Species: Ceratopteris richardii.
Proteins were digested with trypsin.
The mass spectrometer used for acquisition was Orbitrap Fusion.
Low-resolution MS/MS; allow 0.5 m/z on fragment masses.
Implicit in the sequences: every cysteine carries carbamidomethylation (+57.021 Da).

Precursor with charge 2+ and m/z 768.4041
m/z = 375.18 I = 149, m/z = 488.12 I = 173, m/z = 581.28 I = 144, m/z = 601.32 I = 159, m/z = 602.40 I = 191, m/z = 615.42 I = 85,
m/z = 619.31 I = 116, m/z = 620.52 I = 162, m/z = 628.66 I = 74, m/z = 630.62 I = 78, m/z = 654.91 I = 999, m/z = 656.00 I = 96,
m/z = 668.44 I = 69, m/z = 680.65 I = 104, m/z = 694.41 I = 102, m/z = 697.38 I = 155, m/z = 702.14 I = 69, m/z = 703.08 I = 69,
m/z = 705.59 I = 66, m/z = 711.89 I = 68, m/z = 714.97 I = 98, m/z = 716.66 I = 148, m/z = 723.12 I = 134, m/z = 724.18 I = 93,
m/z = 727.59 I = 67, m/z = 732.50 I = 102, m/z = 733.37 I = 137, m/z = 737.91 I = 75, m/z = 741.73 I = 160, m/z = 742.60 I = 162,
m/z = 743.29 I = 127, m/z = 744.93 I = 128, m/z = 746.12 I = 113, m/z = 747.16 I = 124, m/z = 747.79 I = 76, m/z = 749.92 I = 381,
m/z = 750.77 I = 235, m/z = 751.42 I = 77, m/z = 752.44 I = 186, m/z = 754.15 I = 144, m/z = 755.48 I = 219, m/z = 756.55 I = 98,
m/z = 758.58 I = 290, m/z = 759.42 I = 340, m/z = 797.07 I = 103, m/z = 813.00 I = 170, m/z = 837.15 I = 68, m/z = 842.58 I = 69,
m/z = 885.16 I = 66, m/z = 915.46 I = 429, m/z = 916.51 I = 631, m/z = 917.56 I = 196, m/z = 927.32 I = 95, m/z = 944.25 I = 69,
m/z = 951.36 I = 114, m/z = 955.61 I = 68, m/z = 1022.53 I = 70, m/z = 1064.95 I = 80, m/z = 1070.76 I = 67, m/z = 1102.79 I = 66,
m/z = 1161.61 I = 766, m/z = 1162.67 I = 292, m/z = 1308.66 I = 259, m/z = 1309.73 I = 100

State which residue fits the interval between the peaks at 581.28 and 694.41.
Measured gap 113.13 versus residue mass 113.08: a match to leucine or isoleucine (L/I).

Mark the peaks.
375.18 b3, 581.28 y5, 654.91 y11^2, 694.41 y6, 759.42 parent-H2O^2, 842.58 b7, 951.36 y8, 955.61 b8, 1161.61 y10, 1162.67 y10 M+1, 1308.66 y11, 1309.73 y11 M+1

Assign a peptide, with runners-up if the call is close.
NIFPIWALGEYGR
Certainty: confident, 99%